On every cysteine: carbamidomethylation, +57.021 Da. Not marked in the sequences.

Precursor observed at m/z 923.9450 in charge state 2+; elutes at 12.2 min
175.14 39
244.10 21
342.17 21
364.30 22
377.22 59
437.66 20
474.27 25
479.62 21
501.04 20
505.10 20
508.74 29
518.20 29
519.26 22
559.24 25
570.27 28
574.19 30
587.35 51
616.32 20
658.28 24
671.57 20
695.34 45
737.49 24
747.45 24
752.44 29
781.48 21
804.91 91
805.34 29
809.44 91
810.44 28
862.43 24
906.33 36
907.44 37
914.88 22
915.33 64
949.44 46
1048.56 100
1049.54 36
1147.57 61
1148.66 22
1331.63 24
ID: IDDDGALVVSDNKDTNR (99%)
Molecular formula: C74H123N23O32 | Precursor error: +2.7 ppm | Bonds covered: 10 of 16 | Observed mass: 1845.875 Da
Annotated peaks:
175.14	y1
559.24	a6
570.27	b6-NH3
574.19	y10^2
587.35	b6
616.32	y5-NH3
695.34	y13^2
747.45	y6
752.44	y14^2
781.48	b8-H2O
862.43	y7
915.33	precursor-H2O^2
949.44	y8
1048.56	y9
1049.54	y9 13C
1147.57	y10
1148.66	y10 13C
1331.63	y12

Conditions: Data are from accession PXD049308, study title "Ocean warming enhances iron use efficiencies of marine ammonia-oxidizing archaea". Organism(s): Nitrosopumilus maritimus SCM1. The sample: strain: SCM1; material: whole cells; medium: trace metal clean medium with 1 mM ammonia. Proteolysis was carried out with trypsin. MS instrument: Orbitrap Fusion. Fragments were measured at unit resolution, so match them within 0.5 m/z.